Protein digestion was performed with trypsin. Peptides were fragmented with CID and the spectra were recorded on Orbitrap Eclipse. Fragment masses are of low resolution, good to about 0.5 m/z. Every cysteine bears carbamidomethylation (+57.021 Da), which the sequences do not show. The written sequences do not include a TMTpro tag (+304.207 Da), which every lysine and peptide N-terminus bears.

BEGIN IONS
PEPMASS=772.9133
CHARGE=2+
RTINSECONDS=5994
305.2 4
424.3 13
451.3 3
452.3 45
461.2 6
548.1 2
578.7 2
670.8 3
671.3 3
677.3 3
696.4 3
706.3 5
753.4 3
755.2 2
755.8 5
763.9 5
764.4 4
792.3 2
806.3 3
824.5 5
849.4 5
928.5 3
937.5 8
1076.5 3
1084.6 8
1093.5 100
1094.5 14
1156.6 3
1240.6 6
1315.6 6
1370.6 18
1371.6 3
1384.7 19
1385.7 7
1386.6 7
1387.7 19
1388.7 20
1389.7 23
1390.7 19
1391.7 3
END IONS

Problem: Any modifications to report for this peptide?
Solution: No, none to report.

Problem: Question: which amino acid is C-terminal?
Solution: R = arginine.

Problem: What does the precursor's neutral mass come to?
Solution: The m/z less the proton mass (1.00728), all multiplied by 2, is 1543.812 Da.

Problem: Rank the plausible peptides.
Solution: FPFGALFGNDR
Match probability: 99%
Close rivals: nothing close

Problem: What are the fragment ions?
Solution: a1 424.3, b1 452.3, y4 461.2, b3 696.4, b4 753.4, precursor-H2O++ 763.9, y7 792.3, b5-H2O 806.3, b5 824.5, y8 849.4, b6 937.5, y10-NH3 1076.5, b7 1084.6, y10 1093.5, y10 13C 1094.5, b10 1370.6, b10 13C 1371.6